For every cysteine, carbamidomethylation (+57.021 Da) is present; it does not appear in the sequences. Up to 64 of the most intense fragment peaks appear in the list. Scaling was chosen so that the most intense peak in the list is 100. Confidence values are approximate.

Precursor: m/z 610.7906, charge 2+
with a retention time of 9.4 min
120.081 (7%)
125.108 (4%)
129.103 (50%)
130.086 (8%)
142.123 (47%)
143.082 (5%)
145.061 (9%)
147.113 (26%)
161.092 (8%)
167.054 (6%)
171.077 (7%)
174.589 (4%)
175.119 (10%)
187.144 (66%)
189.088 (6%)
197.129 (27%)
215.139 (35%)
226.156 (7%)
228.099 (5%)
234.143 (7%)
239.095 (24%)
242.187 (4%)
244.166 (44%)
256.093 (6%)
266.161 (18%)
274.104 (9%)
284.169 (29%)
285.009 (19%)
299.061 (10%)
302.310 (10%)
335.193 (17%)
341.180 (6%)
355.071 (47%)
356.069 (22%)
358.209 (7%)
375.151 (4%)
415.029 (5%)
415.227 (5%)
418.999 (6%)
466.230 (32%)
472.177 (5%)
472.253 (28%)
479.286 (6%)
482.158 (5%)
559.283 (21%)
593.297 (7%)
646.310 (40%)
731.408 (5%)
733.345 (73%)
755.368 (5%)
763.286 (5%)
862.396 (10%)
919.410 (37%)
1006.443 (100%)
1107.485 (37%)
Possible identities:
* ITSGESSSGGNPK, probability 99%
Chemical formula: C48H81N15O22
Precursor mass error: -1.2 ppm
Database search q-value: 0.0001
Residues whose order the peaks leave open: none
Marked peaks:
y11 1006.443
y8 733.345
a2 187.144
y1-18 129.103
y2 244.166
y7 646.310
y12 1107.485
y10 919.410
b2 215.139
y5 472.253
b2-18 197.129
y1 147.113
y6 559.283
y9 862.396
internal SG 145.061
internal SGE 274.104
y1-17 130.086
internal TS-28 161.092
y2-18 226.156
internal TS-18 171.077
y3 358.209
internal TS 189.088
b4-18 341.180
internal SGE-18 256.093
y4 415.227
internal TSGE 375.151

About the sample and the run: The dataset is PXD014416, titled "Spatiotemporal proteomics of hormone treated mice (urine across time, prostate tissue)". This one is from Mus musculus. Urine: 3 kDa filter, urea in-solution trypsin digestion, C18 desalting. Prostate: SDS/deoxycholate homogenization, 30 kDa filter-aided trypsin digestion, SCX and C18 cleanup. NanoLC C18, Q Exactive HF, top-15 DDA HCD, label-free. Sample conditions: material: prostate; treatment: untreated; time: 8 weeks. The protein sample was treated with trypsin for digestion. Tandem mass spectra were obtained by HCD.